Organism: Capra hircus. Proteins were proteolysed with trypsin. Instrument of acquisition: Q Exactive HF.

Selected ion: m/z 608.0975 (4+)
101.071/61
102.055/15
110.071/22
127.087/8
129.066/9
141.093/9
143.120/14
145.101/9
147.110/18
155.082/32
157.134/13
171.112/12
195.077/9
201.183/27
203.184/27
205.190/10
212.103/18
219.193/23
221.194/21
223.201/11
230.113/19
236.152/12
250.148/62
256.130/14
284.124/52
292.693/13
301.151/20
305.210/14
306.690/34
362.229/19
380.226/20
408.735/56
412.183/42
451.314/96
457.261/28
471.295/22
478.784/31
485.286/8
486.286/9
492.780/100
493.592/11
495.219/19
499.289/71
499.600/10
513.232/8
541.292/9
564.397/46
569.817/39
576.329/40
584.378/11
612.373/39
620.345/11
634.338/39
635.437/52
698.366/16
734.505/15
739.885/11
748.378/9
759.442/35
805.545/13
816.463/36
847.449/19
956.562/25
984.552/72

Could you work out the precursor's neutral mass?
By the relation M = (m/z − 1.00728) × 4, M is 2428.361 Da.

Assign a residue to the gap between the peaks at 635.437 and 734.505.
Gap 99.068: valine (V), residue mass 99.068.

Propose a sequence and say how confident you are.
[iTRAQ8plex]-GHLFGPAPGEQTQAVAIK[iTRAQ8plex]
Confidence: firm

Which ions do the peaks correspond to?
101.071 (Imm-Q) | 102.055 (Imm-E) | 110.071 (Imm-H) | 127.087 (internal GP-CO) | 155.082 (internal GP) | 171.112 (internal AV) | 212.103 (internal QT-H2O) | 230.113 (internal QT) | 250.148 (b2^2+) | 284.124 (internal PGE) | 301.151 (internal TQA) | 305.210 (cleaved tag) | 306.690 (b3^2+) | 362.229 (b1) | 380.226 (b4^2+) | 408.735 (b5^2+) | 412.183 (internal PGEQ) | 451.314 (y1) | 457.261 (b6^2+) | 471.295 (a2) | 492.780 (b7^2+) | 499.289 (b2) | 564.397 (y2) | 569.817 (b9^2+) | 584.378 (a3) | 612.373 (b3) | 634.338 (b10^2+) | 635.437 (y3) | 698.366 (b11^2+) | 734.505 (y4) | 739.885 (b12-H2O^2+) | 759.442 (b4) | 805.545 (y5) | 816.463 (b5) | 956.562 (a7) | 984.552 (b7)

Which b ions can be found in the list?
b1, b2, b3, b4, b5, b6, b7, b9, b10 and b11.

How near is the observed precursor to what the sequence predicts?
The deviation from the calculated m/z of 608.0995 is -3.3 ppm.